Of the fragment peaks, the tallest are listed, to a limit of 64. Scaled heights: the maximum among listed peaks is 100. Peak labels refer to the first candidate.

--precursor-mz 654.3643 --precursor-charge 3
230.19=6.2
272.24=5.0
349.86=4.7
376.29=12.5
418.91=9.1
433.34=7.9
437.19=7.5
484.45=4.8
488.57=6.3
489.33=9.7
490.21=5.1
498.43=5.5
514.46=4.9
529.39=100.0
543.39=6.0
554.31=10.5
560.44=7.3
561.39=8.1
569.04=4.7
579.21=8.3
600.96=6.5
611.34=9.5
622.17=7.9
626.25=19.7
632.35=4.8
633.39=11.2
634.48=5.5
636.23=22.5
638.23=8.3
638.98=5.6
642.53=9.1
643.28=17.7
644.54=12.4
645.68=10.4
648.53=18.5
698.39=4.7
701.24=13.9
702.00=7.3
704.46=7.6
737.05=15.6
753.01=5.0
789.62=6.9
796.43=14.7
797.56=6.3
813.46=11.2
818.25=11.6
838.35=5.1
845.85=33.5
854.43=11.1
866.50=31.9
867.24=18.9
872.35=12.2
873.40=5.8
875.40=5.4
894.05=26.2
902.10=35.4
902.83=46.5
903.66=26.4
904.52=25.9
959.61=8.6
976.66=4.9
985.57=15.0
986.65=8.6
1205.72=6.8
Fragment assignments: [(272.24, "y2 +PR"), (643.28, "y6"), (813.46, "y8 +GL"), (632.35, "y12++"), (704.46, "y14++ +GS"), (789.62, "y16++ +GL"), (818.25, "y17++ +G"), (554.31, "b4"), (611.34, "b5 +G"), (698.39, "b6 +S"), (872.35, "b8 +SS"), (985.57, "b9 +L"), (1205.72, "b11 +YG"), (845.85, "b16++"), (894.05, "b17++ +P"), (626.25, "y6-NH3"), (796.43, "y8-NH3"), (854.43, "b8-H2O"), (648.53, "prec-H2O+++"), (797.56, "y8-NH3 isotope"), (873.40, "b8 isotope"), (986.65, "b9 isotope")]
Leading candidate: [+229.1629]-PGGLGSSSLYGLGASRPR
Certainty: confident, 99%
Lower-ranked matches: n/a
Modified residues: a TMT 6/10/11-plex tag on the N-terminus
Monoisotopic mass: 1960.0693 Da
Share of listed intensity explained: 32%
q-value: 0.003
From protein: Keratin, type II cytoskeletal 7 (KRT7, P08729)
Position in protein: 31-48
Protein's organism: Homo sapiens
Neutral mass: 1960.071 Da

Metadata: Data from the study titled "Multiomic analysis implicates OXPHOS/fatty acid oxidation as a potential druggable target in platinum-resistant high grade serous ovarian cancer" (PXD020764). In terms of species, the sample is from Homo sapiens. Experimental condition: material: cells; health: high grade serous ovarian cancer; extract: acetyl-lysine peptide enrichment (acetylome); multiplexed conditions: cell line pairs (platinum-sensitive and resistant), carboplatin 8 h, 24 h or vehicle, plus bridge channel. The proteins underwent trypsin digestion. Instrument and fragmentation method: Orbitrap Fusion, CID. Low-resolution MS/MS; allow 0.5 m/z on fragment masses.